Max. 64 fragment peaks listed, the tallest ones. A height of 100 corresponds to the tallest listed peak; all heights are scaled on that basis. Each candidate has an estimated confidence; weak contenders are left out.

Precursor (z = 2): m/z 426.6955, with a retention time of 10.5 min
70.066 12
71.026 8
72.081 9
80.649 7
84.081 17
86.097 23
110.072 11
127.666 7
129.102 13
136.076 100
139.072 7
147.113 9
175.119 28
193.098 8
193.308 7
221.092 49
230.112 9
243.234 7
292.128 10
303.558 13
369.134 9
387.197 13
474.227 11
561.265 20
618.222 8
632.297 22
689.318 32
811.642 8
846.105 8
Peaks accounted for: y1 +R (175.119), y3 +PD (387.197), y4 +S (474.227), y5 +S (561.265), y6 +A (632.297), y7 +G (689.318), b2 +YG (221.092), b3 +A (292.128), a2 (193.098), imm(P) (70.066), imm(Y) (136.076)
Rank 1: YGASSPDR
Match probability: 99%
Alternatives: none in contention
PTMs: none | Molecular formula: C35H53N11O14 | Calculated mass: 851.3773 Da | Error: -1.1 ppm | Share of listed intensity explained: 63% | Bonds covered: 6 of 7 | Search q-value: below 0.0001 | From protein: Breast cancer anti-estrogen resistance protein 3 homolog (BCAR3, Q58DL5) | Neutral mass: 851.376 Da | Residues whose order the peaks leave open: P6-D7

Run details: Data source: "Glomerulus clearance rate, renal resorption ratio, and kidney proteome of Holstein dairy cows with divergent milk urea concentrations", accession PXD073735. The sample is from Bos taurus. Sample details: strain: German Holstein; material: kidney cortex and medulla; medium: total mixed ration, 15% crude protein. Digestion protease: trypsin. Recorded on Q Exactive HF.